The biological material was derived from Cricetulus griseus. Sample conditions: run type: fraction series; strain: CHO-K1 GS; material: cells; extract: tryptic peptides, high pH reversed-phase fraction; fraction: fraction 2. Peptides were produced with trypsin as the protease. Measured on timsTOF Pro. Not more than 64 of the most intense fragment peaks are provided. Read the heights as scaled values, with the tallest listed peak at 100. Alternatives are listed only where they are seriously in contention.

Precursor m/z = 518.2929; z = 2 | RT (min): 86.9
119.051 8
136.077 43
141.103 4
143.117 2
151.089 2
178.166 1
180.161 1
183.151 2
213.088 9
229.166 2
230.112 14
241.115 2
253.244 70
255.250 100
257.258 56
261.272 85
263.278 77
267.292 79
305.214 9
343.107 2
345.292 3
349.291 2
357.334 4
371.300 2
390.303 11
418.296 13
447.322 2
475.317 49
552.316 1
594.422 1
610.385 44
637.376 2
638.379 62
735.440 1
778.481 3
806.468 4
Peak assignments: 230.112 y2 +PN; 418.296 b1 +(tmtpro)-I; 475.317 b2 +G; 638.379 b3 +Y; 806.468 b5 +PA; 213.088 y2-NH3; 390.303 a1; 447.322 a2; 610.385 a3; 136.077 Imm-Y; 305.214 tag ion
Sequence: (tmtpro)-IGYPAPN (confidence 0.95)
Explained intensity: 34%; Precursor neutral mass: 1034.571 Da; Stretches of unproven order: P4-A5, P6-N7